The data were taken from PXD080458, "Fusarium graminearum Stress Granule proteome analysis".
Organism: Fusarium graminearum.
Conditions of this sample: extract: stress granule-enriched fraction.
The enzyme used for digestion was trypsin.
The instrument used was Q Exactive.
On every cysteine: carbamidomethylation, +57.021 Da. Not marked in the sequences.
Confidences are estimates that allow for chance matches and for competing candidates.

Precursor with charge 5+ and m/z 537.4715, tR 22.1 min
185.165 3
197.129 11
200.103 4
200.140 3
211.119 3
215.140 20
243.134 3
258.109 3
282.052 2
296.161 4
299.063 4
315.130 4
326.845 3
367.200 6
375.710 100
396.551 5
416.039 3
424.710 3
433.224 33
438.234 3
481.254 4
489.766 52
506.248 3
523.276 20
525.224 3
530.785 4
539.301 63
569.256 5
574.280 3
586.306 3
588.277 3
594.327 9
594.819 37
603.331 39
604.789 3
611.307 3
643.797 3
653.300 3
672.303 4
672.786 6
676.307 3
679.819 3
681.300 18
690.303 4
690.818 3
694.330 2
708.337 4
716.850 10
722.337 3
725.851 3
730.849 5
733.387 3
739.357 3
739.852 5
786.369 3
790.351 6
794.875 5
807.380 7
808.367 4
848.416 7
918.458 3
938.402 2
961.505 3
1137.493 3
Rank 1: EIAQDHNKEGAEGVQVIDARPHNR (very likely, 90%)
Modifications: none
Formula: C111H179N39O39
Share of listed intensity explained: 76%
Cleavages seen: 8 of 23
From protein: Rhodanese domain-containing protein (FUG_LOCUS289738, A0A2H3GCZ0)
Neutral mass: 2682.321 Da
Fragment ions: 200.103 = AQ internal | 215.140 = a2 | 243.134 = b2 | 258.109 = EGA internal | 296.161 = b3-H2O | 315.130 = AQD internal | 326.845 = y8^3 | 367.200 = y6-NH3^2 | 375.710 = y6^2 | 424.710 = y7-NH3^2 | 433.224 = y7^2 | 481.254 = y8-NH3^2 | 489.766 = y8^2 | 506.248 = y4-NH3 | 523.276 = y4 | 530.785 = y9-NH3^2 | 539.301 = y9^2 | 588.277 = b11-H2O^2 | 594.327 = y10-H2O^2 | 594.819 = y10-NH3^2 | 603.331 = y10^2 | 676.307 = b6-H2O | 730.849 = b14-H2O^2 | 733.387 = y6-NH3 | 739.852 = b14^2 | 790.351 = b7-H2O | 794.875 = b15-H2O^2 | 808.367 = b7 | 848.416 = y7-NH3 | 961.505 = y8-NH3